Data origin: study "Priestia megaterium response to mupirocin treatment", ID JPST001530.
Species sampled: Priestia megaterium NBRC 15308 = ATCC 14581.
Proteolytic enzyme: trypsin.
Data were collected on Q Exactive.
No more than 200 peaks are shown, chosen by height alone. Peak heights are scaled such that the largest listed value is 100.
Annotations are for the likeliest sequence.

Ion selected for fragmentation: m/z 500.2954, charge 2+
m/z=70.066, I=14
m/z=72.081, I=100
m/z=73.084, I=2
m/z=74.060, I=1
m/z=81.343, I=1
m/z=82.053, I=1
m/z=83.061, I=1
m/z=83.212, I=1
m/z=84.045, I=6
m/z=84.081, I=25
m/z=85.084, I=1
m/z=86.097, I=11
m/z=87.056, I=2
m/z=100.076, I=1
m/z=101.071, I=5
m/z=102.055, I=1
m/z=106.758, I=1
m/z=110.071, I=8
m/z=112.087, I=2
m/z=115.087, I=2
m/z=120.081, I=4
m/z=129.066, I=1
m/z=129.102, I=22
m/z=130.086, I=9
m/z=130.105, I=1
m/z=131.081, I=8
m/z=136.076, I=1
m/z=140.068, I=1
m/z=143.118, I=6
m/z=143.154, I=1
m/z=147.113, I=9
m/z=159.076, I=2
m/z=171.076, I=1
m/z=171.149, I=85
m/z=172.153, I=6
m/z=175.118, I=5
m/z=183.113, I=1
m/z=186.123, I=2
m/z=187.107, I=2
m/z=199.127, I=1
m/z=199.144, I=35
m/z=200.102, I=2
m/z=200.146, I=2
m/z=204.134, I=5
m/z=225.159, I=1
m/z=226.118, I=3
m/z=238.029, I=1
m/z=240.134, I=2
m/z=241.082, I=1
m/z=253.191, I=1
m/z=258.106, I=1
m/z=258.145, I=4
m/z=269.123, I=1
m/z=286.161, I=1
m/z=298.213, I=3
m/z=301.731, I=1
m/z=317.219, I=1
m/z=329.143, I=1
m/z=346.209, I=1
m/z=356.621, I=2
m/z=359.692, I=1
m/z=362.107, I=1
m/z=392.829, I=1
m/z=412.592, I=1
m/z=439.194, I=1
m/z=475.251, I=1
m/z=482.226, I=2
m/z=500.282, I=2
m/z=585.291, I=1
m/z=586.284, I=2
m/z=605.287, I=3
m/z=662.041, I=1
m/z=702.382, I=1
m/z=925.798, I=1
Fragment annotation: 72.081: Imm-V, 171.149: a2, 199.144: b2, 84.081: Imm-K-NH3, 129.102: y1-H2O, 130.086: y1-NH3, 147.113: y1, 172.153: a2 isotope, 84.045: Imm-E-H2O, 101.071: Imm-Q, 258.145: y2-NH3, 298.213: b3, 200.146: b2 isotope, 200.102: internal-AQ, 586.284: y5-NH3, 73.084: Imm-V isotope, 346.209: y3, 702.382: y6, 258.106: internal-QE, 85.084: Imm-K-NH3 isotope, 102.055: Imm-E, 329.143: internal-QEA, 475.251: y4, 130.105: y1-H2O isotope
Possible sequences:
* VVVVQEAQK 0.95
Calculated mass: 998.5760 Da
Intensity explained: 74%
Protein match: Pyruvate dehydrogenase E1 component subunit beta (pdhB, A0A0B6ARG6)
Protein positions: 257-265
Taxon: Priestia megaterium
Neutral mass: 998.576 Da
Order not shown by the fragments: V4-Q5, A7-Q8